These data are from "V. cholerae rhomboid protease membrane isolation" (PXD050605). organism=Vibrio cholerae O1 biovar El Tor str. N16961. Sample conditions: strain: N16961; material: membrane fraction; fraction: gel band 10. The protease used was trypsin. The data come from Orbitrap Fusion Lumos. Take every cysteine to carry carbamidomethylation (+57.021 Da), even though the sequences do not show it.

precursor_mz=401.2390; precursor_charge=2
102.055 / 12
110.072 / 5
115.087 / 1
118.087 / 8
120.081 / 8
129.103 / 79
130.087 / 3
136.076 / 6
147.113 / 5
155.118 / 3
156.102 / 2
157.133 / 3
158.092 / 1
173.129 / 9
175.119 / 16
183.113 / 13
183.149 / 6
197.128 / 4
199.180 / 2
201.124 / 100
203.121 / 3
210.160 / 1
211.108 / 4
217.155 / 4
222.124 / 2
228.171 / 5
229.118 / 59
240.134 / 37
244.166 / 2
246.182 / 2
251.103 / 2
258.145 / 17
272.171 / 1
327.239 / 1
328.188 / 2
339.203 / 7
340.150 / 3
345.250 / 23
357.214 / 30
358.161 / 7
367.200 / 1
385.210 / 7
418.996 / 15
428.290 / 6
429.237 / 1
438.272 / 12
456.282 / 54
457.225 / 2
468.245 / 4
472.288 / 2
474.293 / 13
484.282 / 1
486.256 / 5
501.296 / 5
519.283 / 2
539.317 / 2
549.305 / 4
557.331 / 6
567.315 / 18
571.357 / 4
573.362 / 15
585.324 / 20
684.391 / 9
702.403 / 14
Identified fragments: {"a1": 102.055, "y1-H2O": 129.103, "y1-NH3": 130.087, "y1": 147.113, "a2": 201.124, "b2-H2O": 211.108, "b2": 229.118, "b3": 328.188, "y4-H2O": 456.282, "y4": 474.293, "y5": 573.362}
First choice: EVVDVLK
Match probability: 35%
Also possible: VEALIEK, probability 5%